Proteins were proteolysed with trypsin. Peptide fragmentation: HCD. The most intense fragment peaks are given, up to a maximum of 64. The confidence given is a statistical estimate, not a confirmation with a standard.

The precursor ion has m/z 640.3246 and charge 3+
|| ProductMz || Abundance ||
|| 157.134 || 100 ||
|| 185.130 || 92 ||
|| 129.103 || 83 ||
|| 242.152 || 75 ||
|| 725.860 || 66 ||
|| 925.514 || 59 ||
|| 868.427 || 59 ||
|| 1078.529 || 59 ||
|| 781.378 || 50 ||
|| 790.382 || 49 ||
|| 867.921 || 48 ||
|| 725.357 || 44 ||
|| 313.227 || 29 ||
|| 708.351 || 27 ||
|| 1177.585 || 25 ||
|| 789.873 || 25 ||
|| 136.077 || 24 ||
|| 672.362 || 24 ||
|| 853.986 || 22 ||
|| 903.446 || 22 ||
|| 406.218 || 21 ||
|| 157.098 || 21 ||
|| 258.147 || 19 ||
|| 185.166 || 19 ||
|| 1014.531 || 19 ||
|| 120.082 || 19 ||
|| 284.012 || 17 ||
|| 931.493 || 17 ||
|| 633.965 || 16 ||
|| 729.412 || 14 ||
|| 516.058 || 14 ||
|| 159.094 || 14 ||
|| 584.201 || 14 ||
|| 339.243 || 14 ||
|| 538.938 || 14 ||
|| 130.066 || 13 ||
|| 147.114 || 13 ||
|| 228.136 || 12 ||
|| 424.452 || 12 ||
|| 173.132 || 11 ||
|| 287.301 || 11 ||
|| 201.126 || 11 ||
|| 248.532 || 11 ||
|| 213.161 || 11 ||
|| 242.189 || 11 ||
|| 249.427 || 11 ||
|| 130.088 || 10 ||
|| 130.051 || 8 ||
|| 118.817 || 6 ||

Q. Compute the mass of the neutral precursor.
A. 1917.952 Da, where the mass equals 3 times (m/z − 1.00728).

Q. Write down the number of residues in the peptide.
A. Its length is 17 residues.

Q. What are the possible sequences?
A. LAGVEGNTVM(+15.99)FQHLMQK
Estimated probability: 90%
Other possibilities: LAGVEGNTVMFQHLM(+15.99)QK [10%]
These differ only in where the modification sits.

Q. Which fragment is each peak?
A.
* 157.134 = a_2
* 185.130 = b_2
* 129.103 = y_1-H2O
* 242.152 = b_3
* 725.860 = y_12^2+i
* 868.427 = y_15^2+i
* 1078.529 = y_8
* 781.378 = y_13-NH3^2
* 867.921 = y_15^2
* 725.357 = y_12^2
* 1177.585 = y_9
* 789.873 = y_13^2
* 903.446 = y_16^2
* 406.218 = y_3
* 157.098 = int(GV)
* 258.147 = y_2-NH3
* 1014.531 = y_8-CH4SO
* 120.082 = immonium F
* 931.493 = y_7
* 147.114 = y_1
* 228.136 = int(AGV)
* 173.132 = int(TV-CO)
* 201.126 = int(TV)
* 130.088 = y_1-NH3

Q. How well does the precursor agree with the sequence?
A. The m/z calculates to 640.3220, so the error is +4.1 ppm.

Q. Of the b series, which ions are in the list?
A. b2 and b3.

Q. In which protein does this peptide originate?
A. Transient receptor potential cation channel subfamily V member 5 (TRPV5, Q9NQA5), residues 246 to 262; the same sequence is also encoded elsewhere (other genes: 1).

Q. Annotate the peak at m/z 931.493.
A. For m/z 931.493, the assignment is y_7: the last 7 residues (FQHLMQK), charge 1+.